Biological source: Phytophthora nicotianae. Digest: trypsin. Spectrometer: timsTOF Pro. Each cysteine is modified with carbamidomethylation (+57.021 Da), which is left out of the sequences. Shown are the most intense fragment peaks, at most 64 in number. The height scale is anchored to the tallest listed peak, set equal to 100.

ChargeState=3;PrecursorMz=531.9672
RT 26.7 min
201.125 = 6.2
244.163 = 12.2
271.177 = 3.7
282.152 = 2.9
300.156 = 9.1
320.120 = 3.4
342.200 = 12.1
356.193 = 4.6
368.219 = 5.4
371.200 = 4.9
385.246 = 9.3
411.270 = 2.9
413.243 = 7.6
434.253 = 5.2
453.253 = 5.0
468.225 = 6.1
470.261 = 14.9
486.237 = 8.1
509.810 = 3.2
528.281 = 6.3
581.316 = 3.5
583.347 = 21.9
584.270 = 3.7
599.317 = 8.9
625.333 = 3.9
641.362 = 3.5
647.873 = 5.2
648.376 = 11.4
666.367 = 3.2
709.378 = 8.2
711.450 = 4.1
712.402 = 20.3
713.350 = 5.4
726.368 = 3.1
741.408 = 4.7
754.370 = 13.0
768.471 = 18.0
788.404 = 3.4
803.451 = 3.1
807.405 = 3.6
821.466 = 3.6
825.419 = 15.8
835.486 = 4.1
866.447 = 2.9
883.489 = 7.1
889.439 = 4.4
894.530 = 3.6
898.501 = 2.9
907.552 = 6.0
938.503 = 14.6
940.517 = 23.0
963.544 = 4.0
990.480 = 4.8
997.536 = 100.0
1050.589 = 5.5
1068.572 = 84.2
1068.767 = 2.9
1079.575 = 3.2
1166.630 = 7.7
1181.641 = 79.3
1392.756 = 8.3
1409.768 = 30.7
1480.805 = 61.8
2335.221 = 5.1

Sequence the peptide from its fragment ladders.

The neutral mass is 1592.880 Da for the 3+ precursor at m/z 531.9672.

Starting from water plus a proton (19.018), the y series reads from the C-terminus:
y2 244.163: +225.145 = a gap, perhaps K + P
y4 470.261: +226.098 = a gap, perhaps E + P
y5 583.347: +113.086 = L/I
y6 711.450: +128.103 = K
y7 768.471: +57.021 = G
y8 883.489: +115.018 = D
y9 940.517: +57.028 = G
y10 997.536: +57.019 = G
y11 1068.572: +71.036 = A
y12 1181.641: +113.069 = L/I
y14 1409.768: +228.127 = a gap, perhaps D + L/I, or E + V
y15 1480.805: +71.037 = A
From the last y ion to the intact peptide (MH+): 113.08 = L/I

The b ladder begins at 1.007 (a proton) and is read from the N-terminus:
b 300.156: +299.149 = a gap, perhaps L/I + W
b 413.243: +113.087 = L/I

Joining the ladders at b 300.156 and y 1409.768: 115.03 = D

These steps get as far as LADLLAGGDGKL{226.098}{225.145}, leaving the gaps open. I and L are not distinguished.

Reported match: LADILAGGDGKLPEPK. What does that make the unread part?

PE accounts for the 226.098 gap (calc. 226.095).
PK accounts for the 225.145 gap (calc. 225.148).
Whole peptide: calculated 1592.877 Da, measured 1592.880.

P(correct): 0.99
Fragment assignments: 997.536 = y10; 1068.572 = y11; 1181.641 = y12; 1480.805 = y15; 1409.768 = y14; 940.517 = y9; 583.347 = y5; 768.471 = y7; 470.261 = y4; 244.163 = y2; 385.246 = a4; 300.156 = b3; 1392.756 = y14-NH3; 413.243 = b4; 883.489 = y8; 647.873 = y13++; 711.450 = y6